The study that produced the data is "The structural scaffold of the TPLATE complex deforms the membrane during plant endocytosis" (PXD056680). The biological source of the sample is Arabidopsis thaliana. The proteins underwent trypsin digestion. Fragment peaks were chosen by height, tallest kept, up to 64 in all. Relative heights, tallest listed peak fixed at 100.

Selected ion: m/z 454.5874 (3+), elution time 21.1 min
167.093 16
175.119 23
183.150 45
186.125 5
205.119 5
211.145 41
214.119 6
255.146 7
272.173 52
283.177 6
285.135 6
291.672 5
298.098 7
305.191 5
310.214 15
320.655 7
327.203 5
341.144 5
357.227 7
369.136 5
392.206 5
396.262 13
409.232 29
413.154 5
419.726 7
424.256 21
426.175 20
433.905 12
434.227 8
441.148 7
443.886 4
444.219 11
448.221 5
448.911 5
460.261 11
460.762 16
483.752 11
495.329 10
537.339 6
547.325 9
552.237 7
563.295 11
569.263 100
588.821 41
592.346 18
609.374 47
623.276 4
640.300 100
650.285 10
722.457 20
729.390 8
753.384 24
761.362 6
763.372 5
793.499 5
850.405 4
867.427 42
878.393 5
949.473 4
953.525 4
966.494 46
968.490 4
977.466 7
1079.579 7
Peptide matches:
- [+57.0215]-KPIVNIAC[+57.0215]HPR, 0.80
- K[+57.0215]PIVNIAC[+57.0215]HPR, 0.05
The fragments leave the site open.
Peak identities, taking the likeliest candidate:
175.119,y1
183.150,internal-PI-CO
186.125,b1
205.119,y3++
211.145,internal-PI
214.119,internal-VN
255.146,y2-NH3
272.173,y2
283.177,b2
285.135,y4++
298.098,internal-C[+57.0215]H
305.191,b5++
310.214,internal-PIV
320.655,y5++
327.203,internal-IVN
369.136,internal-AC[+57.0215]H
392.206,y3-NH3
396.262,b3
409.232,y3
424.256,internal-PIVN
448.911,prec-NH3+++
483.752,y8++
495.329,b4
537.339,internal-PIVNI
552.237,y4-NH3
569.263,y4
588.821,y10++
592.346,b5-NH3
609.374,b5
623.276,y5-NH3
640.300,y5
722.457,b6
753.384,y6
793.499,b7
850.405,y7-NH3
867.427,y7
949.473,y8-NH3
953.525,b8
966.494,y8
1079.579,y9